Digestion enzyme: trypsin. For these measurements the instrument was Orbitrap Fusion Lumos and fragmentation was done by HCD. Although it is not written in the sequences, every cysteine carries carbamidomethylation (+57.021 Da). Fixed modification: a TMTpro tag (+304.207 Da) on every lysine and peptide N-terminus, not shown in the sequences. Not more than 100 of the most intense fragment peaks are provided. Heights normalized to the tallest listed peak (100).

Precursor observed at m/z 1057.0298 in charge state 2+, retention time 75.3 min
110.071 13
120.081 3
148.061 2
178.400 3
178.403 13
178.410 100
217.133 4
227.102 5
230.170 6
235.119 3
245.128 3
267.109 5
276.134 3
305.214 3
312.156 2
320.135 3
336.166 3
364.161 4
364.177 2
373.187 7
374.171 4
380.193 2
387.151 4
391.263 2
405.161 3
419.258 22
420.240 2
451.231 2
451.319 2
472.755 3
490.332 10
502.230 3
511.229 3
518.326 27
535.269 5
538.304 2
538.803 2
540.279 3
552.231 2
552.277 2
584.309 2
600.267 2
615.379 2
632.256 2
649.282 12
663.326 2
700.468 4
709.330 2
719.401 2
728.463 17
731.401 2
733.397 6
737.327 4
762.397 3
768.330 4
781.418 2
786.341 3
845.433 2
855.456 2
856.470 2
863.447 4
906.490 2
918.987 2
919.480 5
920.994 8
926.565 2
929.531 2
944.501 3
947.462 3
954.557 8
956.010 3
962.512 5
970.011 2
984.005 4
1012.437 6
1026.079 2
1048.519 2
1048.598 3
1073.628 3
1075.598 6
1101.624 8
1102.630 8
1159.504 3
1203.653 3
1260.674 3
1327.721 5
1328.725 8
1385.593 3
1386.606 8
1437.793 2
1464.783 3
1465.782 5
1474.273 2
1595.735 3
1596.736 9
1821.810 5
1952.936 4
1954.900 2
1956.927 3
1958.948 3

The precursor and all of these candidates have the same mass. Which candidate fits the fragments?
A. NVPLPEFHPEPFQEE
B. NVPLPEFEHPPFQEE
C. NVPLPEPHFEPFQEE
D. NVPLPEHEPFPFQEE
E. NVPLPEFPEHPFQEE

Result: E, NVPLPEFPEHPFQEE. Compare the matched b and y ions: 17 for A, 17 for B, 15 for C, 15 for D and 19 for E.

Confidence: 99%
Matched peaks: imm. H = 110.071 | imm. F = 120.081 | y1 = 148.061 | cleaved tag = 305.214 | int(PEH) = 364.161 | int(PFQ) = 373.187 | int(PEF) = 374.171 | y3-H2O = 387.151 | a1 = 391.263 | y3 = 405.161 | b1 = 419.258 | a2 = 490.332 | int(PFQE) = 502.230 | int(FPEH) = 511.229 | b2 = 518.326 | y4 = 552.231 | int(PLPEF) = 584.309 | int(PEFPE) = 600.267 | b3 = 615.379 | y5-NH3 = 632.256 | y5 = 649.282 | a4 = 700.468 | b4 = 728.463 | int(PEFPEH) = 737.327 | y6-H2O = 768.330 | b11(2+) = 781.418 | y6 = 786.341 | b13(2+) = 918.987 | a6 = 926.565 | b6 = 954.557 | y8 = 1012.437 | parent-NH3(2+) = 1048.519 | a7 = 1073.628 | b7 = 1101.624 | b7 isotope = 1102.630 | y9 = 1159.504 | b9 = 1327.721 | b9 isotope = 1328.725 | y11 = 1385.593 | b10 = 1464.783 | b10 isotope = 1465.782 | y13 = 1595.735